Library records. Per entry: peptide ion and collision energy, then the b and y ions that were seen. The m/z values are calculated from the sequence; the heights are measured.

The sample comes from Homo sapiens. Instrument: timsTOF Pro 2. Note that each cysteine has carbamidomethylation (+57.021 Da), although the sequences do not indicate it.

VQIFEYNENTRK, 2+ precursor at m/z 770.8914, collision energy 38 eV
228.1343 628 b2
341.2183 999 b3
488.2867 489 b4
518.3045 384 y4
617.3293 192 b5
647.3471 598 y5
761.3900 537 y6
780.3926 257 b6
924.4534 345 y7
1053.4960 894 y8
1200.5643 292 y9
1313.6484 584 y10
1441.7070 192 y11

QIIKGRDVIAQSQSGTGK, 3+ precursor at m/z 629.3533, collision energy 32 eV
204.1343 354 y2
305.1819 340 y3
332.6667 321 y7(2+)
348.7294 327 b6(2+)
355.2340 359 b3
406.2429 415 b7(2+)
449.2354 273 y5
455.7771 597 b8(2+)
488.7565 313 y10(2+)
512.3191 386 b9(2+)
547.8376 407 b10(2+)
577.2940 303 y6
611.8669 324 b11(2+)
655.3830 238 b12(2+)
664.3260 319 y7
702.3655 503 y14(2+)
766.4130 694 y15(2+)
792.3846 262 y8
811.4785 70 b7
822.9550 999 y16(2+)
863.4218 651 y9
870.4736 361 b17(2+)
879.4971 335 y17(2+)
910.5469 155 b8
976.5058 182 y10
1023.6309 241 b9
1075.5742 313 y11
1094.6681 155 b10
1309.7587 96 b12
1437.8173 126 b13

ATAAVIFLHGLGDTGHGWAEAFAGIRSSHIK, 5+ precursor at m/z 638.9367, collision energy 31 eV
315.1663 580 b4
484.2878 651 y4
658.3595 892 y12(2+)
674.3872 687 b7
693.8781 839 y13(2+)
786.9177 758 y14(2+)
815.4285 999 y15(2+)
962.9925 571 y18(2+)
968.5636 616 y9
1038.5186 437 b21(2+)
1049.0167 687 y20(2+)
1115.6320 553 y10
1232.6240 767 b25(2+)

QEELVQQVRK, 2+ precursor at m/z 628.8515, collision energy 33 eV
387.1510 212 b3
402.2823 272 y3
500.2351 232 b4
530.3409 262 y4
658.3995 313 y5
757.4679 999 y6
855.4207 177 b7
870.5519 265 y7
999.5945 203 y8

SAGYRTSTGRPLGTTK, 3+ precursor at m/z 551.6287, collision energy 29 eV
519.2598 953 b10(2+)
559.8118 57 y11(2+)
616.3665 471 y6
624.3282 833 b12(2+)
636.3100 574 b6
637.8624 678 y12(2+)
652.8389 517 b13(2+)
703.3628 609 b14(2+)
753.8866 999 b15(2+)
783.4233 494 y15(2+)
824.3897 574 b8
1118.6165 270 y11

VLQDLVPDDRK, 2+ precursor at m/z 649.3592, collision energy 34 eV
341.2183 651 b3
418.2408 874 y3
456.2453 847 b4
569.3293 589 b5
630.3206 919 y5
668.3978 384 b6
729.3890 696 y6
842.4730 669 y7
957.5000 999 y8
1085.5586 401 y9

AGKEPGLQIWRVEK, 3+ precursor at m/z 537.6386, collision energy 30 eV
276.1554 637 y2
327.1845 294 b7(2+)
375.2238 266 y3
386.2034 278 b4
415.7478 560 y6(2+)
479.7771 592 y7(2+)
531.3250 503 y4
540.2776 367 b6
564.8298 290 y9(2+)
613.3562 999 y10(2+)
653.3617 588 b7
677.8775 753 y11(2+)
717.4042 548 y5
732.9016 576 b13(2+)
741.9250 874 y12(2+)
770.4357 334 y13(2+)
781.4203 242 b8
830.4883 370 y6
894.5043 165 b9
958.5469 113 y7
1080.5836 298 b10
1128.6525 282 y9

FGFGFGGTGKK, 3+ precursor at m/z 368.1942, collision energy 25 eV
332.2292 766 y3
376.2085 753 y8(2+)
409.1870 310 b4
449.7427 506 y9(2+)
490.2984 306 y5
547.3198 410 y6
694.3882 329 y7
751.4097 999 y8

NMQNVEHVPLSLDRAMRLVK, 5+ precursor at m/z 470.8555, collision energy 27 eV
427.1847 379 b7(2+)
437.2762 507 y7(2+)
551.3317 636 y9(2+)
587.2606 230 b5
594.8477 496 y10(2+)
646.4069 394 y5
651.3897 113 y11(2+)
699.9161 999 y12(2+)
717.4440 207 y6
739.3588 82 b13(2+)
749.4503 304 y13(2+)
817.9798 496 y14(2+)